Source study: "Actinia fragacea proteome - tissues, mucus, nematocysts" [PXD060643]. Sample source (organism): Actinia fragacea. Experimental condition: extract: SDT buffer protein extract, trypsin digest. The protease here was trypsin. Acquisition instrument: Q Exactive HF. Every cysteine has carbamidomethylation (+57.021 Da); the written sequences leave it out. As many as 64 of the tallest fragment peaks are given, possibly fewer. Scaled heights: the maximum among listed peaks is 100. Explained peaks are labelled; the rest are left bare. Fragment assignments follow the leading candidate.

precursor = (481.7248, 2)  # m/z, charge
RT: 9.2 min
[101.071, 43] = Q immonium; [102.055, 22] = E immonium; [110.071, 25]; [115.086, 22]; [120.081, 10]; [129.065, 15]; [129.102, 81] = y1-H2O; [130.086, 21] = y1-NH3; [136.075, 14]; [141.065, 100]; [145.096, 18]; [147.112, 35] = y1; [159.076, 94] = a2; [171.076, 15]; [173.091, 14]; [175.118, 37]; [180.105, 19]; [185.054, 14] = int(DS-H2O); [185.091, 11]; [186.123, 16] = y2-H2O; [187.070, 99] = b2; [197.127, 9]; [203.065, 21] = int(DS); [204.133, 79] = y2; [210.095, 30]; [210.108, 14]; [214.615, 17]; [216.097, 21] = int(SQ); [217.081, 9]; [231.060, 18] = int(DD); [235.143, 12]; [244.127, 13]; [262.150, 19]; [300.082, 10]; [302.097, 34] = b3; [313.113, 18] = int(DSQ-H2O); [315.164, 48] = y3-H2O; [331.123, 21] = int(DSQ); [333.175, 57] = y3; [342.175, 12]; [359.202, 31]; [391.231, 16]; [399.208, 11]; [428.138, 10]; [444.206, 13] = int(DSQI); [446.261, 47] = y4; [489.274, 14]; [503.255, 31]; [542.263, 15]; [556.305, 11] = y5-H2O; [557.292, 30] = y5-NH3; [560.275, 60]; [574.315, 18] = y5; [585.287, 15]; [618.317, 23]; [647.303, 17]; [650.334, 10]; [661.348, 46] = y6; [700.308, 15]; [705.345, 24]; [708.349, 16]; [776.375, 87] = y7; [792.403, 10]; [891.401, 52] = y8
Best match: ADDSQIEGK (99%)
Modified residues: none
Explained intensity: 58%
Bond coverage: 8 of 8
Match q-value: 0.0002
Protein: Tropomyosin-1-like (LOC116307355, A0A6P8J928)
Location: 197-205
Residues the ladder does not order: none